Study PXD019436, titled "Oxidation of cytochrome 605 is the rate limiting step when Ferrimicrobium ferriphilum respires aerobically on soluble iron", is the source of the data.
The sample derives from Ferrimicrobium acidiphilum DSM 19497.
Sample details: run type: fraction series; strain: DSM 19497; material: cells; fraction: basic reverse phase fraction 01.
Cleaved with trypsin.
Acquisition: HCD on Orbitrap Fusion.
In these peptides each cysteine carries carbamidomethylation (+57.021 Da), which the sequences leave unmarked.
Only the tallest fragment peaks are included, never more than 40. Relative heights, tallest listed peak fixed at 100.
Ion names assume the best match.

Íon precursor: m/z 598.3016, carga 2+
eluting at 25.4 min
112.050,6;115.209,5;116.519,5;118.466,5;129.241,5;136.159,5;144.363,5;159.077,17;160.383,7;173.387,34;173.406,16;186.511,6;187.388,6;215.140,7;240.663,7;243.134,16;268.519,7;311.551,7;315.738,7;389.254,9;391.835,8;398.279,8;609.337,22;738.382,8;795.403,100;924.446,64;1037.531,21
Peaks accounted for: y3+ (389.25), y5+ (609.34), y6+ (738.38), y7+ (795.40), y8+ (924.45), y9+ (1037.53), b2+ (159.08), int. TI (215.14), int. LE (243.13)
Interpretation: SALEGEGYTIR, probability 0.99
PTMs: none
Mass error: +0.5 ppm
Explained intensity: 64%
Bonds covered: 6 of 10
Source protein: Probable transcriptional regulatory protein FEAC_02710 (FEAC_02710, A0A0D8FY58)
Protein positions: 184-194
Protein's organism: Ferrimicrobium acidiphilum
Order taken from the database: S1-A2, G7-Y8, T9-R11